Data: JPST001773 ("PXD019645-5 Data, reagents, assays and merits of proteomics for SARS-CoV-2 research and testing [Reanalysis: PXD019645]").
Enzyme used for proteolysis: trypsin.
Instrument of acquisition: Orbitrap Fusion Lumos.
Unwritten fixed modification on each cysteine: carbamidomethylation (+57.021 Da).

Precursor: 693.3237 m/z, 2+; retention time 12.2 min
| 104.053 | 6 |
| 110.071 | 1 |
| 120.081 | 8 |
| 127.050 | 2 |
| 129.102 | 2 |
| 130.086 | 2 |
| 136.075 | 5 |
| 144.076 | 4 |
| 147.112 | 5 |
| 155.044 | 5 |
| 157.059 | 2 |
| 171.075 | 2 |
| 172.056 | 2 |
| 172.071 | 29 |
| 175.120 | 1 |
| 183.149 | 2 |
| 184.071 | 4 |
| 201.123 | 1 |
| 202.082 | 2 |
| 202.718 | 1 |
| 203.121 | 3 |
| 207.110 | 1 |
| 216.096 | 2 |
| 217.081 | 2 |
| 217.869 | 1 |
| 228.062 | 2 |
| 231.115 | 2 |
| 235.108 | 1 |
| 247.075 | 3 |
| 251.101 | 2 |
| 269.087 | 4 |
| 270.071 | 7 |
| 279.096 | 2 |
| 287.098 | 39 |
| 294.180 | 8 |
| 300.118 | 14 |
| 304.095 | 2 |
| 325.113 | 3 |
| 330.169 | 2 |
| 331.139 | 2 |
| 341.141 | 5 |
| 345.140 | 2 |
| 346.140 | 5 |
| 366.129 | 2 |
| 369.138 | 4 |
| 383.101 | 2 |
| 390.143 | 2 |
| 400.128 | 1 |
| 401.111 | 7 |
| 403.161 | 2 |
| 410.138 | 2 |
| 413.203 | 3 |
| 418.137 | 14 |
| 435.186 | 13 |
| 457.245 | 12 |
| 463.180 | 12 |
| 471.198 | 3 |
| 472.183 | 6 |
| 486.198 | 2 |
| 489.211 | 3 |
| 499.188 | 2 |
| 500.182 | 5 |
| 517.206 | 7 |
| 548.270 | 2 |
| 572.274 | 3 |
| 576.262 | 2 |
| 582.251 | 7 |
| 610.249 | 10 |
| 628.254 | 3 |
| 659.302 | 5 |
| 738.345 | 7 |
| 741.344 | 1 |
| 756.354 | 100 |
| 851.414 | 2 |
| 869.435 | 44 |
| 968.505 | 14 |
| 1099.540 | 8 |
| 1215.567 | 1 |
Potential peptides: {"NGDMVIPSDYFK": "confident"}
Mods: none
Monoisotopic mass: 1384.6333 Da
Explained intensity: 82%
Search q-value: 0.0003
Observed mass: 1384.633 Da
Stretches of unproven order: N1-G2
Identified fragments: 104.053 (M immonium), 120.081 (F immonium), 129.102 (y1-H2O), 130.086 (y1-NH3), 136.075 (Y immonium), 144.076 (a2), 147.112 (y1), 155.044 (b2-NH3), 172.071 (b2), 203.121 (MV-CO internal), 231.115 (MV internal), 247.075 (DM internal), 251.101 (DY-CO internal), 269.087 (b3-H2O), 270.071 (b3-NH3), 279.096 (DY internal), 287.098 (b3), 294.180 (y2), 300.118 (PSD internal), 304.095 (GDM internal), 346.140 (DMV internal), 366.129 (SDY internal), 390.143 (a4), 400.128 (b4-H2O), 401.111 (b4-NH3), 403.161 (GDMV internal), 413.203 (IPSD internal), 418.137 (b4), 457.245 (y3), 463.180 (PSDY internal), 489.211 (a5), 500.182 (b5-NH3), 517.206 (b5), 572.274 (y4), 610.249 (PSDYF internal), 659.302 (y5), 738.345 (y6-H2O), 756.354 (y6), 869.435 (y7), 968.505 (y8), 1099.540 (y9)